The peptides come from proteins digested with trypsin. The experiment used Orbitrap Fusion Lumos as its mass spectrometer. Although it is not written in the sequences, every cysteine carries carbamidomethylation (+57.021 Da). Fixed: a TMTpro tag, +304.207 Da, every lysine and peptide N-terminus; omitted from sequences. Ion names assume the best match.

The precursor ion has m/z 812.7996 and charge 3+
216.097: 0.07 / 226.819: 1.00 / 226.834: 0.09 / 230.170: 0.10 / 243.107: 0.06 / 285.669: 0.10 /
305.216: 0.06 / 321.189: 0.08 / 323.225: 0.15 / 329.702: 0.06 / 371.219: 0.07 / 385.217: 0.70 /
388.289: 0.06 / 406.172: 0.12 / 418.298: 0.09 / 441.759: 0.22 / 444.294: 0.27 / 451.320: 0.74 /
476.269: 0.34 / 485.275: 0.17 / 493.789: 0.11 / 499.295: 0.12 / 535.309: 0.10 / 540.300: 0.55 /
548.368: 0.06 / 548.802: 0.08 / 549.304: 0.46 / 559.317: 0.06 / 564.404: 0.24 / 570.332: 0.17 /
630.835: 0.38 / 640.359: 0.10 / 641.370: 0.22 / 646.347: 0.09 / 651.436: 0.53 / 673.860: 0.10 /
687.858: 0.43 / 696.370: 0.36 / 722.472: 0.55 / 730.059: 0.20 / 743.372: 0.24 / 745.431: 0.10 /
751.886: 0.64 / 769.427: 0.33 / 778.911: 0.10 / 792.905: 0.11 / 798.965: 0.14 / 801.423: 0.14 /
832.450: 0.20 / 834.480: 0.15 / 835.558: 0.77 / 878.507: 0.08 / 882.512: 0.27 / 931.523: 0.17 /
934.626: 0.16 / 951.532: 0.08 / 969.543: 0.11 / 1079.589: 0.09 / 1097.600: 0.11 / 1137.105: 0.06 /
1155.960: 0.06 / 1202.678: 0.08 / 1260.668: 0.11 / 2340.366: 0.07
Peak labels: SQ internal (216.097); NQ internal (243.107); b3^2+ (285.669); intact tag (305.216); b4^2+ (321.189); b5^2+ (385.217); QYN internal (406.172); b6^2+ (441.759); y1 (451.320); b7-18^2+ (476.269); b7^2+ (485.275); b2 (499.295); b8-18^2+ (540.300); b8^2+ (549.304); y2 (564.404); b3 (570.332); b9^2+ (630.835); b4 (641.370); y3 (651.436); b10^2+ (687.858); y4 (722.472); b11-17^2+ (743.372); b11^2+ (751.886); b5 (769.427); b12-17^2+ (792.905); b12^2+ (801.423); y12^2+ (834.480); y5 (835.558); b6 (882.512); y6 (934.626); b7-18 (951.532); b7 (969.543); b8-18 (1079.589); b8 (1097.600); b9 (1260.668)
Putative peptide: GHAAQLSQYNQVLASLK
How sure: firm
Modifications: only the fixed ones
Chemical formula: C96[13C]14H180N26[15N]4O31
Bonds covered: 15 of 16
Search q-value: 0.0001
Order taken from the database: G1-H2